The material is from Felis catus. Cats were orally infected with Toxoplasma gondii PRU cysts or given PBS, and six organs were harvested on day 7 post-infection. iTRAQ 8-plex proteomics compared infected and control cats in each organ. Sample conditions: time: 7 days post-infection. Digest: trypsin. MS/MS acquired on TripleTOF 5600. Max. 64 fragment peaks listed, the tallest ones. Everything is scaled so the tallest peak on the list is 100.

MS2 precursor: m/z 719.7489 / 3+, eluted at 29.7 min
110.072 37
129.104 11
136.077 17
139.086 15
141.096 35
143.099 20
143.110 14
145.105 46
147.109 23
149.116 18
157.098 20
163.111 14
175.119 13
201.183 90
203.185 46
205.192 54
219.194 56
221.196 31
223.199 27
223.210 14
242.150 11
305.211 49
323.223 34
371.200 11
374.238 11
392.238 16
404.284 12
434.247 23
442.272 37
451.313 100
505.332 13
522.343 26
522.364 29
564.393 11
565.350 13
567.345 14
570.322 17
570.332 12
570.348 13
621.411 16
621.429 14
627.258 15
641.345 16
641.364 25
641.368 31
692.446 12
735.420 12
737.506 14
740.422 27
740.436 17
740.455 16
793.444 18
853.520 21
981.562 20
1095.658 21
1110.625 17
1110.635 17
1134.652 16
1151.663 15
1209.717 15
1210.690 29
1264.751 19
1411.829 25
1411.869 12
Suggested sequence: [iTRAQ8plex]-HQAVLQEIQNAVAK[iTRAQ8plex] - probable
Mods: an iTRAQ 8-plex tag on the N-terminus and an iTRAQ 8-plex tag on K14
Molecular formula: C81[13C]14H161N27[15N]2O27
Theoretical neutral mass: 2156.2527 Da
Matched intensity: 24%
Cleavages seen: 8 of 13
Precursor neutral mass: 2156.225 Da
Order not shown by the fragments: Q6-E7, I8-A11, V12-A13
Annotation:
451.313 y(1)+
621.429 y(3)+
442.272 b(1)+
570.332 b(2)+
641.368 b(3)+
740.436 b(4)+
853.520 b(5)+
1110.625 b(7)+
505.332 y(2)-NH3+
242.150 int(AVA)
110.072 imm. H
305.211 intact tag